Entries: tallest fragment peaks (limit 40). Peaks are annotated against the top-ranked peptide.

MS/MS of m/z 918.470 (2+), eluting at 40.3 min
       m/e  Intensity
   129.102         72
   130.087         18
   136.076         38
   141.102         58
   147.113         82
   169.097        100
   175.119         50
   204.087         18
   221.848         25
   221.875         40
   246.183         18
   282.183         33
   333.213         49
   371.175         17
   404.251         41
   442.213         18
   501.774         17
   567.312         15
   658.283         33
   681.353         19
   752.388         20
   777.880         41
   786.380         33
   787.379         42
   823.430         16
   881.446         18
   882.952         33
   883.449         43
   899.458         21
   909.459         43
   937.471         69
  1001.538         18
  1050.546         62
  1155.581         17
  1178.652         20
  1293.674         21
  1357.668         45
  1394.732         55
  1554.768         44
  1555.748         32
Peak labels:
129.102 y1-H2O
130.087 y1-NH3
136.076 imm(Y)
141.102 a2
147.113 y1
169.097 b2
246.183 y2
282.183 b3
333.213 y3
371.175 internal PIC[+57.0215]
404.251 y4
442.213 b4
567.312 y5
658.283 b6
681.353 y6
752.388 y7
777.880 y14 2+
786.380 b7
787.379 b15-NH3 2+
823.430 y8
881.446 b8-H2O
882.952 y16 2+
883.449 y16 2+ iso1
899.458 b8
909.459 parent-H2O 2+
937.471 y9
1050.546 y10
1155.581 b11
1178.652 y11
1293.674 y12
1394.732 y13
1554.768 y14
Peptide call: APIC[+57.0215]TDKINAANYASVK, 99%
Modified residues: carbamidomethylation on C4 | Intensity explained: 83% | Bond coverage: 16 of 16 | Organism: Homo sapiens | Measured neutral mass: 1834.925 Da

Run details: This sample is of Homo sapiens origin. Sample details: material: liver tissue; method: LC-MS/MS, Q Exactive HF. Spectra were acquired by HCD fragmentation.